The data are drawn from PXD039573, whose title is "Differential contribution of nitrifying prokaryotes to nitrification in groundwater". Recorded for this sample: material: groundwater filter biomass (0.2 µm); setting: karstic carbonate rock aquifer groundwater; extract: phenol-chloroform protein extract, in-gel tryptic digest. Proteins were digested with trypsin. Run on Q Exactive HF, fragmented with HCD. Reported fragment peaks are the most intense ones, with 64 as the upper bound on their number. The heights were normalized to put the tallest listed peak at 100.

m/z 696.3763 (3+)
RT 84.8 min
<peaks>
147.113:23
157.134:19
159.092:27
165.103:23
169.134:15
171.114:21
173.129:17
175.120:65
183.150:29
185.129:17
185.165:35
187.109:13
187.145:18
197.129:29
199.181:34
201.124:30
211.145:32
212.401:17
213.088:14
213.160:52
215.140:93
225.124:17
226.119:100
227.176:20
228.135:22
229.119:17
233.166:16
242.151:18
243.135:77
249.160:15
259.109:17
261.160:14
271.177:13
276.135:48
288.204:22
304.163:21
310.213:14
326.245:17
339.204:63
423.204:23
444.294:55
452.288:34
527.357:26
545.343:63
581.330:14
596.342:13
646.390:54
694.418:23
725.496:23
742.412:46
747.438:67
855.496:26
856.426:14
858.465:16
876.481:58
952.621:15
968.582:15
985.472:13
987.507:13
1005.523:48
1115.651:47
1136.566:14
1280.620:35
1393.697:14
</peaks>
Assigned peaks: 175.120 is y1+ +R | 288.204 is y2+ +I | 444.294 is y4+ +GV | 545.343 is y5+ +T | 646.390 is y6+ +T | 747.438 is y7+ +T | 876.481 is y8+ +E | 1005.523 is y9+ +E | 1136.566 is y10+ +M | 1280.620 is y12+ +GS | 1393.697 is y13+ +L | 243.135 is b2+ +EL | 581.330 is b5+ +IPQ | 694.418 is b6+ +I | 271.177 is y2-NH3+ | 858.465 is y8-H2O+ | 987.507 is y9-H2O+ | 225.124 is b2-H2O+ | 215.140 is a2+ | 339.204 is int IPQ | 452.288 is int LIPQ | 596.342 is int PQILGS
Best hit: ELIPQILGSMEETTTGVIR
Probability: 0.99
Formula: C90H155N23O31S | Calculated mass: 2086.0980 Da | Mass error: +4.3 ppm | Intensity explained: 45% | Backbone bonds with an ion: 13 of 18 | Residues the ladder does not order: E1-L2, I3-Q5, G8-S9, G16-V17